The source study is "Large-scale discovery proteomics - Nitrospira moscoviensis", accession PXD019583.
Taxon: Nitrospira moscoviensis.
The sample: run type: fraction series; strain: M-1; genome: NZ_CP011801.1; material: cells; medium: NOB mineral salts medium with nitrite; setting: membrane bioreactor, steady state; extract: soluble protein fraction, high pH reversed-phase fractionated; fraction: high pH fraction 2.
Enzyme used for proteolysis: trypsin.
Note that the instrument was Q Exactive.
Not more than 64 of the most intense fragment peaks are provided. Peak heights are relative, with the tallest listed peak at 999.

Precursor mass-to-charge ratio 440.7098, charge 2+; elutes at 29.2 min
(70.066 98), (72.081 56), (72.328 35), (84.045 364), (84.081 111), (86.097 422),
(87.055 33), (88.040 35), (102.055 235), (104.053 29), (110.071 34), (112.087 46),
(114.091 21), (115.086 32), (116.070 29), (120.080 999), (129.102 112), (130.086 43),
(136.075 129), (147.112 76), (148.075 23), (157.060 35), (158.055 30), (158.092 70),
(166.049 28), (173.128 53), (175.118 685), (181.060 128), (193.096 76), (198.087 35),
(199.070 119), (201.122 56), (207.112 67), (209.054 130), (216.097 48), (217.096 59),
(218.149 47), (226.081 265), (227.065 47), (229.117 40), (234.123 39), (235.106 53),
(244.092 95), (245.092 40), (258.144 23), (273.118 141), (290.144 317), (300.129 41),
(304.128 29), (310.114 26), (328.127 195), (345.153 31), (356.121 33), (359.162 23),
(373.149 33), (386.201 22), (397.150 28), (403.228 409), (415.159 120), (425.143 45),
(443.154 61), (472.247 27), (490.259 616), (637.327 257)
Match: ENFSIDR, probability 99%
Mods: none
Chemical formula: C37H57N11O14
Mass error: -4.1 ppm
Bonds covered: 5 of 6
Protein match: Molybdopterin synthase catalytic subunit (NITMOv2_1438, A0A0K2GA93)
Position in protein: 127-133
Organism: Nitrospira moscoviensis
Residues the ladder does not order: E1-N2
Fragment assignments: 120.080 -> imm F; 175.118 -> y1; 490.259 -> y4; 86.097 -> imm L/I; 403.228 -> y3; 84.045 -> imm E-H2O; 290.144 -> y2; 226.081 -> b2-H2O; 637.327 -> y5; 102.055 -> a1; 273.118 -> y2-NH3; 244.092 -> b2; 158.092 -> y1-NH3; 207.112 -> FS-CO internal; 217.096 -> FS-H2O internal; 201.122 -> SI internal; 235.106 -> FS internal; 173.128 -> SI-CO internal; 216.097 -> a2; 227.065 -> b2-NH3; 112.087 -> imm R-NH3; 229.117 -> ID internal; 88.040 -> imm D; 373.149 -> b3-H2O; 87.055 -> imm N; 472.247 -> y4-H2O; 386.201 -> y3-NH3